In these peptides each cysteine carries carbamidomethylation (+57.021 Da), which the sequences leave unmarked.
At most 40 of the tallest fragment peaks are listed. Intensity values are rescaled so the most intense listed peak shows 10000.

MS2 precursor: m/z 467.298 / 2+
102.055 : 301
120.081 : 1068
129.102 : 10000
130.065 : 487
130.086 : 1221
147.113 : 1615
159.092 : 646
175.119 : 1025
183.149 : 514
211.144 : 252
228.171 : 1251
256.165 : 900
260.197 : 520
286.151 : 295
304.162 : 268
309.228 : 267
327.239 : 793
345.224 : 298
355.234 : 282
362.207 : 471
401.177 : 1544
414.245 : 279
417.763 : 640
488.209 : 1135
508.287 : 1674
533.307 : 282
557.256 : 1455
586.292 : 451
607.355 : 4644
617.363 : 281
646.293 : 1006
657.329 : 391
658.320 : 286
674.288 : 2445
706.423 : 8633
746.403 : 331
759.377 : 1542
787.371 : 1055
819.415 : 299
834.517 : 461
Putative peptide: VKVVYVAR - 99%
Molecular formula: C44H76N12O10; Matched intensity: 40%; Cleavages seen: 6 of 7; Observed mass: 932.581 Da; Order taken from the database: V6-A7
What each peak is:
175.12: y1+
211.14: b2-NH3+
228.17: b2+
309.23: b3-H2O+
327.24: b3+
345.22: y3+
362.21: int VVY
417.76: y7++
508.29: y4+
607.36: y5+
706.42: y6+
834.52: y7+

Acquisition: Source species: Homo sapiens. Recorded for this sample: material: right atrium biopsy; clinical group: mitral valve regurgitation; fraction: 7. Protease used: trypsin. The mass spectrometer used was Q Exactive, with HCD as the fragmentation method.